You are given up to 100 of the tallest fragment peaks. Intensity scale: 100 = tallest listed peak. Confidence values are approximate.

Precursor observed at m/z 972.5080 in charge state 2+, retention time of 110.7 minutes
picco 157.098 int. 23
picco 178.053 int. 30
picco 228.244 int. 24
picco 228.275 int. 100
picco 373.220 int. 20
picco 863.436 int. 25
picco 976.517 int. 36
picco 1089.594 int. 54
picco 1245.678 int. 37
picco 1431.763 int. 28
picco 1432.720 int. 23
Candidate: GVLDQGEGVLIVFEDTPR
Confidence in the match: fairly high, 90%
Mods: none; Error: +0.7 ppm; Share of listed intensity explained: 56%; Cleavages seen: 7 of 17; Order not shown by the fragments: G1-V2, L3-Q5, G6-E7, G8-V9, V12-D15, T16-R18
Peak identities: 1089.59 y9, 1245.68 y11, 976.52 y8, 1431.76 y13, 863.44 y7, 157.10 b2, 373.22 y3

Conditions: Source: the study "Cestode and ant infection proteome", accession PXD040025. The sample material stems from Temnothorax nylanderi. Enzymatic digestion was performed using trypsin. Acquired on Q Exactive HF with HCD.